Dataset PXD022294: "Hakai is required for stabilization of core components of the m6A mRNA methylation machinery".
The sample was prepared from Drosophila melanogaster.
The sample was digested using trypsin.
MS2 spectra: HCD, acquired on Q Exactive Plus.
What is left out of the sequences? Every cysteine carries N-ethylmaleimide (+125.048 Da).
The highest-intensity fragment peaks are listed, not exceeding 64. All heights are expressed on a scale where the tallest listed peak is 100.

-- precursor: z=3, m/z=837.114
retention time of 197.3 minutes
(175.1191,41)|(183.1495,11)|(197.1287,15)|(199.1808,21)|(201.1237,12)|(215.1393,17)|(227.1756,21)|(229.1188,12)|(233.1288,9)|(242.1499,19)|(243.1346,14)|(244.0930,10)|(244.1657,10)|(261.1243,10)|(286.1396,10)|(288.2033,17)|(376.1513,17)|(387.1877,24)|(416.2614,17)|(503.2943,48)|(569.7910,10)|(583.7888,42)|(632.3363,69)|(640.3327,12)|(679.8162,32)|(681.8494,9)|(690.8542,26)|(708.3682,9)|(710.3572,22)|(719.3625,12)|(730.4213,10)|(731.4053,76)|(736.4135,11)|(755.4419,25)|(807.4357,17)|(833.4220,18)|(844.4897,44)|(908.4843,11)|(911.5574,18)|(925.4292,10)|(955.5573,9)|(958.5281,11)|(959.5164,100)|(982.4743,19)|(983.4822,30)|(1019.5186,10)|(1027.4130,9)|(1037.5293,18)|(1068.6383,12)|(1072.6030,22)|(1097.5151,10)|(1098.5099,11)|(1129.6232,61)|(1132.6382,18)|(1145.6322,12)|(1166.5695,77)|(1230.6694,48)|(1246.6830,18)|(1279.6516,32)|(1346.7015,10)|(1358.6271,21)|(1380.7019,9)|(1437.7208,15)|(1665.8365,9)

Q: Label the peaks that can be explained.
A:
175.1191: y1 +R
288.2033: y2 +I
416.2614: y3 +Q
503.2943: y4 +S
632.3363: y5 +Q[+0.9840]
731.4053: y6 +V
844.4897: y7 +L
959.5164: y8 +D
1072.6030: y9 +I
1129.6232: y10 +G
1230.6694: y11 +T
242.1499: b2 +LQ
708.3682: b6
807.4357: b7 +V
908.4843: b8 +T
1037.5293: b9 +E
1166.5695: b10 +E
583.7888: b10++
1279.6516: b11 +I
640.3327: b11++
1380.7019: b12 +T
690.8542: b12++
1437.7208: b13 +G
719.3625: b13++
1665.8365: b15 +ID
833.4220: b15++
1019.5186: b9-H2O
681.8494: b12-H2O++
710.3572: b13-H2O++
197.1287: internal IT-H2O
201.1237: internal TV
215.1393: internal IT
229.1188: internal VE
243.1346: internal EI
286.1396: internal GID
387.1877: internal TGID

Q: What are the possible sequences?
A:
1) LQVEHTVTEEITGIDLVQ[+0.9840]SQIR (confidence 90%)

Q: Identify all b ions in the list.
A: b2, b6, b7, b8, b9, b10, b11, b12, b13 and b15.

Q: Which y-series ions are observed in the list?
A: y1, y2, y3, y4, y5, y6, y7, y8, y9, y10 and y11.

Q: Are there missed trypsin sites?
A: No, none.